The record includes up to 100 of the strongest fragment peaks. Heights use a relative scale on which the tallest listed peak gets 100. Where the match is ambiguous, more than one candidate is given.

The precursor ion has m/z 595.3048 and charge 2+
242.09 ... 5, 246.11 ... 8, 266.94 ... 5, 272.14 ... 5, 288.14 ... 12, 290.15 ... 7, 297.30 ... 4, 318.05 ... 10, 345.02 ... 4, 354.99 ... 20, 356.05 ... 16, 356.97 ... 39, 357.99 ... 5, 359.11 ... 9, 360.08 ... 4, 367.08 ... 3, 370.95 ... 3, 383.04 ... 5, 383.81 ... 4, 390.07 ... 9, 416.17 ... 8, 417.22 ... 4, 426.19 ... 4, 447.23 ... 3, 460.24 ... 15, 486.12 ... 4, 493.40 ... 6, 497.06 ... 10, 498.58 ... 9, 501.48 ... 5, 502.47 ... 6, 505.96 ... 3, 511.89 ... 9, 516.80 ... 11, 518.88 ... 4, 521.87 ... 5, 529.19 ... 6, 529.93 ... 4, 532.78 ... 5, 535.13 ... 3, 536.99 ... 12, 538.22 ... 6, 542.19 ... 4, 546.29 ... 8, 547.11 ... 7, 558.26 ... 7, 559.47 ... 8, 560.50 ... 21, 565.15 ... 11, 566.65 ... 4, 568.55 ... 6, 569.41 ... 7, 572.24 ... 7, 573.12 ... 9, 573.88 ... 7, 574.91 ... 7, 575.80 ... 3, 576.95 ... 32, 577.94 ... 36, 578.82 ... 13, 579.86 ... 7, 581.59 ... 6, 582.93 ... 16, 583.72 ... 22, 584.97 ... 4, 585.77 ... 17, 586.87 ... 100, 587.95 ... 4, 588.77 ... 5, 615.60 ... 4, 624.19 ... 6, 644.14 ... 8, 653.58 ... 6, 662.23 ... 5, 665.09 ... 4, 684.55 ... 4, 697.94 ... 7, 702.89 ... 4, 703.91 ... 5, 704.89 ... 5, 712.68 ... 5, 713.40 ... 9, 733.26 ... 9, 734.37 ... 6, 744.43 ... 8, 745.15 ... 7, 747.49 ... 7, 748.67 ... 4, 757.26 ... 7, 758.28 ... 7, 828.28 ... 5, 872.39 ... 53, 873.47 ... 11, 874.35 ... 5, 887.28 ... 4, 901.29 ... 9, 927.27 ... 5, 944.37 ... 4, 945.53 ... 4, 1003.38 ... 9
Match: WMNNDIAVVK
Chance of being right: 98%
Next best: n/a
Elemental formula: C53H84N14O15S; Precursor error: -0.9 ppm; Matched intensity: 13%; Backbone bonds with an ion: 5 of 9; Residues whose order the peaks leave open: D5-I6, A7-V8, V9-K10
Peak annotations: 246.11 is y2; 416.17 is y4; 872.39 is y8; 1003.38 is y9; 318.05 is b2; 546.29 is b4; 944.37 is b8; 757.26 is b6-NH3; 290.15 is a2; 873.47 is y8+i

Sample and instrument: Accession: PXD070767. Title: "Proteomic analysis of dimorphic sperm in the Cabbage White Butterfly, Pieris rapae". The specimen is from Pieris rapae rapae. Experimental condition: health: wild-caught adult male. Digested with trypsin. Run on Orbitrap Fusion Lumos, fragmented with CID. Low-resolution MS/MS; allow 0.5 m/z on fragment masses.